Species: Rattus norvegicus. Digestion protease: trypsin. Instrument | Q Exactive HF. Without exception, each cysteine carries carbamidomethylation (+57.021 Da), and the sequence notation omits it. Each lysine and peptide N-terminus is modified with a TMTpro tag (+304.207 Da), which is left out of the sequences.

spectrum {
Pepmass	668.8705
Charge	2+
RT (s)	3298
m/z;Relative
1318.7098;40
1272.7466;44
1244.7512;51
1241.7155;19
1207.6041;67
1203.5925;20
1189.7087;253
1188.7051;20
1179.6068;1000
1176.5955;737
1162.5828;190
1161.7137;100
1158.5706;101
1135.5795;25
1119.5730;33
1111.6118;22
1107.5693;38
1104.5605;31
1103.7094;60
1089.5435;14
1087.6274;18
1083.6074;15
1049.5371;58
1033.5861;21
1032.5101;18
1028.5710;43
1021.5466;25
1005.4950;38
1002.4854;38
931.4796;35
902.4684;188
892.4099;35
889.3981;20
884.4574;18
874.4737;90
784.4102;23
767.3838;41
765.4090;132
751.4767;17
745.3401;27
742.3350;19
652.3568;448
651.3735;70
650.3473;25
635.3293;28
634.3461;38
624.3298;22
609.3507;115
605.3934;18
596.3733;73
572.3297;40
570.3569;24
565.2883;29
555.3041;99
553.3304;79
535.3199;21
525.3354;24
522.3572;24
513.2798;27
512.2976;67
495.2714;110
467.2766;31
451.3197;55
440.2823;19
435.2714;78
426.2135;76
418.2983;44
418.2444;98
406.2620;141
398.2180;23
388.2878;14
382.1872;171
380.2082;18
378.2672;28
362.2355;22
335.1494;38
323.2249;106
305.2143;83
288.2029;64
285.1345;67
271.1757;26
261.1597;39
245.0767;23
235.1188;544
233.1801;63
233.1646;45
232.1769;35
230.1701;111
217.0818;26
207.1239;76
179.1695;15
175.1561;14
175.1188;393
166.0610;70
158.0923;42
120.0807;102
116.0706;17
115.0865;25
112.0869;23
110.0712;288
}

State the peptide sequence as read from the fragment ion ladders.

The 2+ precursor at m/z 668.8705 corresponds to a neutral mass of 1335.726 Da.

We read the y series from the C-terminus, starting from water plus a proton (19.018):
y1 175.1188: +156.1010 = R
y2 288.2029: +113.0841 = L/I
y3 435.2714: +147.0685 = F
y4 572.3297: +137.0583 = H
y6 784.4102: +212.0805 = possibly D + P
y7 931.4796: +147.0694 = F
From the end of the y ladder to the whole peptide (MH+): 405.25 = T with the terminal +304.21

b ladder (N-terminus first), start = proton (1.007):
b1 406.2620: +405.2547 = T with the terminal +304.21
b2 553.3304: +147.0684 = F
b4 765.4090: +212.0786 = possibly D + P
b5 902.4684: +137.0594 = H
b6 1049.5371: +147.0687 = F
From the final b ion to the whole peptide (MH+ minus water): 269.19 = possibly L/I + R

From these steps alone: TF<212.0786>HFLR. L is written for L/I.

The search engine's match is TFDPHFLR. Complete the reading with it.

- DP: calculated 212.080, observed 212.0786
Calculated mass 1335.726 Da; observed 1335.726 Da.

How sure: almost certain
Fragment ions: 652.3568 is y5-NH3 | 175.1188 is y1 | 110.0712 is immonium H | 902.4684 is b5 | 382.1872 is PHF internal | 406.2620 is b1 | 765.4090 is b4 | 495.2714 is PHFL internal | 120.0807 is immonium F | 555.3041 is y4-NH3 | 418.2444 is y3-NH3 | 874.4737 is a5 | 305.2143 is tag ion | 553.3304 is b2 | 435.2714 is y3 | 288.2029 is y2 | 1049.5371 is b6 | 158.0923 is y1-NH3 | 767.3838 is y6-NH3 | 572.3297 is y4 | 931.4796 is y7 | 378.2672 is a1 | 271.1757 is y2-NH3 | 650.3473 is b3-H2O | 1021.5466 is a6 | 525.3354 is a2 | 112.0869 is immonium R-NH3 | 784.4102 is y6 | 398.2180 is HFL internal | 535.3199 is b2-H2O | 884.4574 is b5-H2O